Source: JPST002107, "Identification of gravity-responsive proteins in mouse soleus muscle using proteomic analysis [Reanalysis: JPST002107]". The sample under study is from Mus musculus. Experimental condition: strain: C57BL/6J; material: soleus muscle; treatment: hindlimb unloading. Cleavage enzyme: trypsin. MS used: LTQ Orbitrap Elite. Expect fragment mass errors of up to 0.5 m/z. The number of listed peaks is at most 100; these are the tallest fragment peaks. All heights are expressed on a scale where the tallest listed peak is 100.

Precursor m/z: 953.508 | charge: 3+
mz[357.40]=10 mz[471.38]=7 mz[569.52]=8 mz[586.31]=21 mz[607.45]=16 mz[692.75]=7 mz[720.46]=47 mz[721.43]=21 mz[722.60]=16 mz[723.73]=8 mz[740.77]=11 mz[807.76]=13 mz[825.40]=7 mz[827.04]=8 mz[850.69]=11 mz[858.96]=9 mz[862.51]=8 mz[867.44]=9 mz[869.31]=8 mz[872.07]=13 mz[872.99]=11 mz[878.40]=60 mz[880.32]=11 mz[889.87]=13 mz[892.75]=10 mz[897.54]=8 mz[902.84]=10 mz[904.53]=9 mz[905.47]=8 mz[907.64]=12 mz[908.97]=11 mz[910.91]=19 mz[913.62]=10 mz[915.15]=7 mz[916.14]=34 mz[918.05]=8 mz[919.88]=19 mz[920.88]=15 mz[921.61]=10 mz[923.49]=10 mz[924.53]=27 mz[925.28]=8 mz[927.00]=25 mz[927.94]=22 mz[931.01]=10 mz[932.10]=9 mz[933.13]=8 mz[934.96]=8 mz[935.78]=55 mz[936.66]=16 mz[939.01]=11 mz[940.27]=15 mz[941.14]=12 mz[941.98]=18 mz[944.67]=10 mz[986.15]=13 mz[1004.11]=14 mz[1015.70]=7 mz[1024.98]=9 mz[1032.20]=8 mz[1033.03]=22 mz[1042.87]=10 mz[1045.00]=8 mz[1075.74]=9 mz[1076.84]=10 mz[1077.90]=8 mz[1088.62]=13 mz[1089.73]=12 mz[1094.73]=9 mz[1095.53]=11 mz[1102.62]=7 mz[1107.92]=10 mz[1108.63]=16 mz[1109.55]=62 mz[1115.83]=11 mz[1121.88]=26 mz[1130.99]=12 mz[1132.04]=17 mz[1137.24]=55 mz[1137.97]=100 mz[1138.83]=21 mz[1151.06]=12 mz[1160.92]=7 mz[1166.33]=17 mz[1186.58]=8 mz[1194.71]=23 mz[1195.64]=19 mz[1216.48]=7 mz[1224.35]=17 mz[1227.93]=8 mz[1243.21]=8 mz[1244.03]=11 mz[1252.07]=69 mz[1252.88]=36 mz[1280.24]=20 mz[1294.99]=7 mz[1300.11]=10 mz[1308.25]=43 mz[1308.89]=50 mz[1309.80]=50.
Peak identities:
ion	m/z
y(3)	357.40
b(4)	471.38
b(5)	586.31
a(8)	825.40
y(7)	850.69
y(24) 3+	916.14
y(18) 2+	1032.20
y(19) 2+	1088.62
y(20) 2+	1137.24
b(20) 2+	1137.97
b(11) or y(21) 2+	1194.71
y(22) 2+ or b(22) 2+	1252.07
b(23) 2+	1308.25
Proposed peptide: LNKDDPIGNINLAM(+57.02)EIAEKHLDIPK (confidence 15%); or LNKDDPIGNINLAMEIAEK(+57.02)HLDIPK (confidence 15%)
The doubt is over which residue is modified.
Precursor neutral mass: 2857.502 Da